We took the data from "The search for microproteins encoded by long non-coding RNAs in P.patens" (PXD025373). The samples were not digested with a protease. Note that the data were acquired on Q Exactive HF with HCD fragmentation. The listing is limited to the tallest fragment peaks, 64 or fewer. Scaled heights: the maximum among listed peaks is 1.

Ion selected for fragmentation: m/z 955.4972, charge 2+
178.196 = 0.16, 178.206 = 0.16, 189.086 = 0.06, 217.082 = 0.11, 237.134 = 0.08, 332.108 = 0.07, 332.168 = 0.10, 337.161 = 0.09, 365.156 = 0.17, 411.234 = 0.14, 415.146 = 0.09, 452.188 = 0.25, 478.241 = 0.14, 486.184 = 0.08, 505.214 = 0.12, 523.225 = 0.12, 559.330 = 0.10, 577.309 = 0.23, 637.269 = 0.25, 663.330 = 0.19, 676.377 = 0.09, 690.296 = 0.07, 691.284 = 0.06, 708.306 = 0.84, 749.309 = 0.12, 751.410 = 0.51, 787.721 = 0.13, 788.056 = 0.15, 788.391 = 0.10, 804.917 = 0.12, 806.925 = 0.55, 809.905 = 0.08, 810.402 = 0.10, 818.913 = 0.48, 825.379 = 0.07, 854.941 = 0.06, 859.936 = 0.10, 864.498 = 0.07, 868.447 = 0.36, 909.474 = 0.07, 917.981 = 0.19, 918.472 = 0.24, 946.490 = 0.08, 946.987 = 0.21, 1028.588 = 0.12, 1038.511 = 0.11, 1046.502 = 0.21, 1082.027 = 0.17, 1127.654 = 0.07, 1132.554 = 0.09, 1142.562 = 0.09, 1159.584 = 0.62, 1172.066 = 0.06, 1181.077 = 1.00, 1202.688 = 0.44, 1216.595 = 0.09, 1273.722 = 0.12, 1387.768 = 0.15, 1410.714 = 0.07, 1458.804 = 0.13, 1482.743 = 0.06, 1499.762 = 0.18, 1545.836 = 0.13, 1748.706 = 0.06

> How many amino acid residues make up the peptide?
Peptide length = 19 residues.

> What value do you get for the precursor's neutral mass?
The value is 1908.980 Da, the product of (m/z − 1.00728) and 2.

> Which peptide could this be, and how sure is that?
[Acetyl]-ANHSANAPIQIPATAHVVG (confidence 99%)

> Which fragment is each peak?
internal-HV 237.134, a3 337.161, b3 365.156, y4 411.234, b4 452.188, internal-PATAH 478.241, b5-18 505.214, b5 523.225, internal-PATAHV 577.309, b6 637.269, b7-18 690.296, b7-17 691.284, b7 708.306, y8 751.410, b16-18^2 809.905, b16-17^2 810.402, b16^2 818.913, b17-17^2 859.936, y9 864.498, b17^2 868.447, b18-17^2 909.474, b18^2 917.981, precursor-18^2 946.490, precursor-17^2 946.987, b10 1046.502, b11-17 1142.562, b11 1159.584, y12 1202.688, y13 1273.722, y14 1387.768, b14-18 1410.714, y15 1458.804, b15-17 1482.743, b15 1499.762, y16 1545.836

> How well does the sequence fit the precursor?
The deviation from the calculated m/z of 955.4976 is -0.4 ppm.

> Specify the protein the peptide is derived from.
Uncharacterized protein (LOC112278034, A0A2K1ICH8), residues 2 to 20.

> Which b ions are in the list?
b3, b4, b5, b6, b7, b10, b11, b15, b16, b17 and b18.

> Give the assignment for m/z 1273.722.
At m/z 1273.722 the ion is y13, which denotes the last 13 residues (APIQIPATAHVVG), charge 1+.